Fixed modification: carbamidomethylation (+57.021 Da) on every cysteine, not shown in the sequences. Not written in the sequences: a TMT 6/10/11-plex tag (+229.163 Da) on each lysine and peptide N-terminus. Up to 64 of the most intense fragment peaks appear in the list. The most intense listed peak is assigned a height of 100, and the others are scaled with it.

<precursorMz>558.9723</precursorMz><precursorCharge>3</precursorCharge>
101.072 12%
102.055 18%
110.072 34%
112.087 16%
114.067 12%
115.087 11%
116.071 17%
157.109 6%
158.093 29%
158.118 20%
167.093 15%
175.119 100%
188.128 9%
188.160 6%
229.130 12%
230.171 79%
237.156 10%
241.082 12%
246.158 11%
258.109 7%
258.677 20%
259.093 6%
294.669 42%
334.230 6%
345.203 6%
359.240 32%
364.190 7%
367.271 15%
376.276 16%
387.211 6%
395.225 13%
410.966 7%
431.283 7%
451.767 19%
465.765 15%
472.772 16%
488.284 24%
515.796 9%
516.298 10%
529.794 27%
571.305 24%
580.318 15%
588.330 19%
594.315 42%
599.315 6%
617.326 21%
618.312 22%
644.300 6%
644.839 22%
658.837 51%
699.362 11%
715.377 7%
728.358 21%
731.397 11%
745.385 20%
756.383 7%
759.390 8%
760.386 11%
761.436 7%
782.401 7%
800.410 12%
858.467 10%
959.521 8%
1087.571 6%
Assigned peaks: y1 = 175.119; y2 = 246.158; y3 = 359.240; y4 = 488.284; y5 = 617.326; y6 = 745.385; y7 = 858.467; y8 = 959.521; y9 = 1087.571; b2^2 = 237.156; b3 = 588.330; b3^2 = 294.669; b6^2 = 465.765; b7^2 = 529.794; b8^2 = 594.315; b9^2 = 658.837; b10^2 = 715.377; y1-H2O = 157.109; y1-NH3 = 158.093; y2-NH3 = 229.130; y5-H2O = 599.315; y6-NH3 = 728.358; y6-H2O^2 = 364.190; b3-NH3 = 571.305; b4-NH3 = 699.362; b5-NH3 = 800.410; int EE-H2O = 241.082; int QE = 258.109; int EE = 259.093; imm. Q = 101.072; imm. E = 102.055; imm. R-NH3 = 112.087; intact tag = 230.171
Candidate: SRDQTLQEELAR (99%)
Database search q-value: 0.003; Protein match: Alpha-actinin-3 (Actn3, O88990); Protein positions: 626-637; Protein's organism: Mus musculus; Cleavage: one end was not made by the enzyme; Order taken from the database: S1-R2

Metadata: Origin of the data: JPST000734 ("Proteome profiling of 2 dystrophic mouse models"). organism=Mus musculus. Recorded for this sample: strain: C57BL/6 background; material: tibialis anterior muscle; health: mixed: healthy and Duchenne muscular dystrophy models; time: 80 weeks of age; multiplexed genotypes: wild type, mdx, mdx52 (3 mice each); fraction: IEF fraction 59. Protease for the digest: trypsin. The instrument was Q Exactive, and the fragmentation method was HCD.